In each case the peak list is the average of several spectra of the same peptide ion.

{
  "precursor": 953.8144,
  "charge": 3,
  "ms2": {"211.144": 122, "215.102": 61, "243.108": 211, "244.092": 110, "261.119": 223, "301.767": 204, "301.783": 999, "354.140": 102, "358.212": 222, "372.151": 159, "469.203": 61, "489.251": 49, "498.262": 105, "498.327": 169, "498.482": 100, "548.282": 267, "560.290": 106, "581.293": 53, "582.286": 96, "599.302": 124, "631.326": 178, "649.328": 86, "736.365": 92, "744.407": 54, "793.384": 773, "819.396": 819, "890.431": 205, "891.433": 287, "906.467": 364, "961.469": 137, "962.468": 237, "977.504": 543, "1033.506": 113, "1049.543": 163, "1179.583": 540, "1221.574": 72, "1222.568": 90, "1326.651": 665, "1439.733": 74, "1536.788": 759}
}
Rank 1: QPFFIYRADGQPIFMAAIGSTPFER, probability 90%
PTMs: none; Share of listed intensity explained: 53%; Source protein: Abasic site processing protein YedK (yedK, P76318); Protein positions: 114-138
What each peak is:
y7: 793.38
y14: 1536.79
y12: 1326.65
y9: 977.50
y11: 1179.58
y8: 906.47
y4: 548.28
int(PIF): 358.21
int(PIFMAA): 631.33
int(ADGQ): 372.15
int(PI): 211.14
int(ADG): 244.09
int(PIFMA): 560.29
y6: 736.37
y5: 649.33
y13: 1439.73
y11-H2O²⁺: 581.29
y9²⁺: 489.25

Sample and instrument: Sample: Escherichia coli. The peptide ions were fragmented by HCD.